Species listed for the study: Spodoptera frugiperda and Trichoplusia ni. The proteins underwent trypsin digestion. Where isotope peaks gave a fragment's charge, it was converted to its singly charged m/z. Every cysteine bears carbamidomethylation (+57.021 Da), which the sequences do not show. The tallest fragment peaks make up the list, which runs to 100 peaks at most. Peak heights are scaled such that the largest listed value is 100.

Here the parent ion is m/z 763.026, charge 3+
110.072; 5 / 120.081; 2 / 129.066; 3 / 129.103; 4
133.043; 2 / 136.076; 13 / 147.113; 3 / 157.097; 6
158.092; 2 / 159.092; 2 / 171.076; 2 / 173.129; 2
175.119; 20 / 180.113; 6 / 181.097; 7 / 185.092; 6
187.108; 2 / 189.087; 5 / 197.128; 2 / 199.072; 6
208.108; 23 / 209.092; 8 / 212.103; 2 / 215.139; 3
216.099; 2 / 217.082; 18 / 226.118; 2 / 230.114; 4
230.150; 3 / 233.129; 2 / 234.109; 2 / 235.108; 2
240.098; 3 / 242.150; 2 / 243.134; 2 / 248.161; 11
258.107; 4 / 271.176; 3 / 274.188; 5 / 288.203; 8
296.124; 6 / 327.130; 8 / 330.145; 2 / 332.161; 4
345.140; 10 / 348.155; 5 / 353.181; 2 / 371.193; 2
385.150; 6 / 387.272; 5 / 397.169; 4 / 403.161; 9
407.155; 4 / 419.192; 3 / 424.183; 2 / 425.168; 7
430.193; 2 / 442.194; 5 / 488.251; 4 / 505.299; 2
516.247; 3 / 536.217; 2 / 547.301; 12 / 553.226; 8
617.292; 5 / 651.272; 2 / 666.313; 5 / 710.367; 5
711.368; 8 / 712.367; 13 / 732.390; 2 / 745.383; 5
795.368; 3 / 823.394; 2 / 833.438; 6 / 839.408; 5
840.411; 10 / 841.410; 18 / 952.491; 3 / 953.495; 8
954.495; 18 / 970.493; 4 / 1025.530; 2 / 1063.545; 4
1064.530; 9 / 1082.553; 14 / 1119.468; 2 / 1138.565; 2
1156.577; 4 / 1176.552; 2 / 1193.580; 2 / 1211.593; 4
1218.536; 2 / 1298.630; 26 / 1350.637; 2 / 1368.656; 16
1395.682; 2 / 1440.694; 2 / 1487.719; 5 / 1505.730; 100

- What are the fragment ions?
  m/z 175.119: y_1+ +R
m/z 274.188: y_2+ +V
m/z 732.390: y_6+
m/z 833.438: y_7+ +T
m/z 970.493: y_8+ +H
m/z 1156.577: y_9+ +W
m/z 1368.656: y_11+ +PD
m/z 185.092: b_2+ +SP
m/z 348.155: b_3+ +Y
m/z 419.192: b_4+ +A
m/z 158.092: y_1-NH3+
m/z 952.491: y_8-H2O+
m/z 1138.565: y_9-H2O+
m/z 1350.637: y_11-H2O+
m/z 330.145: b_3-H2O+
m/z 157.097: a_2+
m/z 110.072: Imm-H
m/z 136.076: Imm-Y
m/z 159.092: Imm-W

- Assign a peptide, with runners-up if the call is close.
  SPYAAADTAAPDWHTTEVEVR
Probability correct: 99%

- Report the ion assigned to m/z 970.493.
  The m/z 970.493 peak is y_8+, meaning the last 8 residues (HTTEVEVR), charge 1+.

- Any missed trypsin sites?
  It has none.

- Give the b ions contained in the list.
  b2, b3 and b4.